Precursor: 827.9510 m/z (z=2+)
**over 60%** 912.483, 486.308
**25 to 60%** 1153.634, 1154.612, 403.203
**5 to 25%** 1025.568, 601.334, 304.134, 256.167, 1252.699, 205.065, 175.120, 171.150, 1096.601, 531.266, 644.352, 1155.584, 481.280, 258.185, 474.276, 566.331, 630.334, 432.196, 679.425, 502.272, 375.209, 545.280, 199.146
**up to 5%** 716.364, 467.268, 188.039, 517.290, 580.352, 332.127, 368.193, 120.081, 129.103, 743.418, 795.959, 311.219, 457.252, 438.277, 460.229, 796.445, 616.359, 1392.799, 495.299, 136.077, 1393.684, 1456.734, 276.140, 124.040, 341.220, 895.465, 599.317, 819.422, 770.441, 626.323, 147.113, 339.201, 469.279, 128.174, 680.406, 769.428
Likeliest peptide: VVGM(ox)VGALPVDDPTLR
Posterior probability: 0.99
Formula: C72H123N19O23S
Calculated monoisotopic mass: 1653.8760 Da
Precursor mass error: +6.9 ppm
Explained intensity: 70%
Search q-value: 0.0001
Protein: N-acetyltransferase 8 (NAT8, Q9UHE5)
Protein positions: 118-133
Order not fixed by the main ion series: P9-V10, P13-L15
Ion assignments: [(171.15, "a2"), (175.12, "y1"), (199.15, "b2"), (205.07, "internal-GM(ox)"), (256.17, "b3"), (304.13, "internal-VGM(ox)"), (341.22, "internal-VGAL"), (375.21, "a4"), (403.20, "b4"), (438.28, "b5-CH4SO"), (469.28, "y4-NH3"), (474.28, "a5"), (486.31, "y4"), (495.30, "b6-CH4SO"), (502.27, "b5"), (566.33, "b7-CH4SO"), (601.33, "y5"), (630.33, "b7"), (716.36, "y6"), (743.42, "b8"), (895.47, "y8-NH3"), (912.48, "y8"), (1025.57, "y9"), (1096.60, "y10"), (1153.63, "y11"), (1252.70, "y12")]

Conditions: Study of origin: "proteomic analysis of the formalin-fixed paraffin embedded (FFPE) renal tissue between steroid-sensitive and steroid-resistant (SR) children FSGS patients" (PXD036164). The sample was sourced from Homo sapiens. Sample details: material: kidney biopsy, formalin-fixed paraffin-embedded; clinical group: focal segmental glomerulosclerosis (children). Proteolysis was carried out with trypsin. Run on Q Exactive HF, fragmented with HCD.